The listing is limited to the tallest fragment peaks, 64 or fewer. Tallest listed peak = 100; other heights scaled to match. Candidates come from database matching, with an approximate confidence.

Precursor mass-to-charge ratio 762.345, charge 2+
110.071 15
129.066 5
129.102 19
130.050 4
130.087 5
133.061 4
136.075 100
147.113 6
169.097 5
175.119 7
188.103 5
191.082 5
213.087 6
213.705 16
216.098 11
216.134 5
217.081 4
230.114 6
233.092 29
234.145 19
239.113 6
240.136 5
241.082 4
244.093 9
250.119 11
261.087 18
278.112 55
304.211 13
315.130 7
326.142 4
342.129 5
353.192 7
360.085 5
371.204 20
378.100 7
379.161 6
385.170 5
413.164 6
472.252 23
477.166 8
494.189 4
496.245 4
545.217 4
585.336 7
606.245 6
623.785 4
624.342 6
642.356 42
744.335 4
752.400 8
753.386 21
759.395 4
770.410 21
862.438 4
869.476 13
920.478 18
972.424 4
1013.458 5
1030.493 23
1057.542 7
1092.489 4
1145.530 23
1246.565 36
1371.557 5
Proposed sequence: YNTDC[Carboxymethyl]VQGLTHSK - 0.99
PTMs: carboxymethylation on C5 | Elemental formula: C63H98N18O24S | Intensity explained: 72% | Neutral mass: 1522.675 Da
Matched peaks:
* 136.075 = Imm-Y
* 278.112 = b2
* 642.356 = y6
* 1246.565 = y11
* 1145.530 = y10
* 472.252 = y4
* 1030.493 = y9
* 753.386 = y7-NH3
* 770.410 = y7
* 371.204 = y3
* 234.145 = y2
* 129.102 = y1-H2O
* 261.087 = b2-NH3
* 110.071 = Imm-H
* 869.476 = y8
* 250.119 = a2
* 216.098 = internal NT
* 752.400 = y7-H2O
* 477.166 = b4-NH3
* 353.192 = y3-H2O
* 585.336 = y5
* 147.113 = y1
* 379.161 = b3
* 624.342 = y6-H2O
* 239.113 = internal TH
* 130.087 = y1-NH3
* 188.103 = internal NT-CO
* 1013.458 = y9-NH3
* 216.134 = y2-H2O
* 494.189 = b4
* 217.081 = internal TD
* 623.785 = y11++

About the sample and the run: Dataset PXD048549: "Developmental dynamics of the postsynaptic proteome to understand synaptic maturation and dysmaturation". The study's record names Callithrix jacchus and Mus musculus. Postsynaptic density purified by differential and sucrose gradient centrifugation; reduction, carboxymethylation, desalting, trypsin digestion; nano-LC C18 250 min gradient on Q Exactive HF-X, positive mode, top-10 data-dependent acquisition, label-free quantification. Sample conditions: health: normal; time: adult; extract: postsynaptic density fraction. For digestion, trypsin was used. Spectra were recorded on Q Exactive HF-X using HCD fragmentation.